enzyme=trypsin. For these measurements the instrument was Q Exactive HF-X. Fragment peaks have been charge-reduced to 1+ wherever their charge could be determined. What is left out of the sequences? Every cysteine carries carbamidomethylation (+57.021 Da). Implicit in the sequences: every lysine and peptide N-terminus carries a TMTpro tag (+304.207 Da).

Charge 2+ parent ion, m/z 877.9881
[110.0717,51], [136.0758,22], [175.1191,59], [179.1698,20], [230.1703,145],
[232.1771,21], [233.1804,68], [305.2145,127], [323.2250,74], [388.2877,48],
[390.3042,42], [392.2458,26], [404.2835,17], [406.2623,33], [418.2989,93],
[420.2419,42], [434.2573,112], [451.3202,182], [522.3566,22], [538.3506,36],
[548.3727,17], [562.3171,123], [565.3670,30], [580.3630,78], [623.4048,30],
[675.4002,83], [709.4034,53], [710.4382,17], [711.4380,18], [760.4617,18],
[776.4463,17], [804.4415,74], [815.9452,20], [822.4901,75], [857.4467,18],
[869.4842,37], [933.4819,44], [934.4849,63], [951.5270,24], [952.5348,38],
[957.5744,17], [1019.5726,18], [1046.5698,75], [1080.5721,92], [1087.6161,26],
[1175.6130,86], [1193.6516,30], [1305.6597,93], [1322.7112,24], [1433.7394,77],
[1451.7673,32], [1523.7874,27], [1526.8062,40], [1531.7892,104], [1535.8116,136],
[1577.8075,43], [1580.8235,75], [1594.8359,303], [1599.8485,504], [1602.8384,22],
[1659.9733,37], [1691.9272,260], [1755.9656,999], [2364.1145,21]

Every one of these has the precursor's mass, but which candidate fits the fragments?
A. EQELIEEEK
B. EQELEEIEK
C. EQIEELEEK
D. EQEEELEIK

Answer: C

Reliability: 99%
Ions assigned:
305.2145: intact tag
406.2623: a1
434.2573: b1
451.3202: y1
562.3171: b2
580.3630: y2
675.4002: b3
709.4034: y3
776.4463: a4
804.4415: b4
822.4901: y4
933.4819: b5
951.5270: y5
1046.5698: b6
1080.5721: y6
1175.6130: b7
1193.6516: y7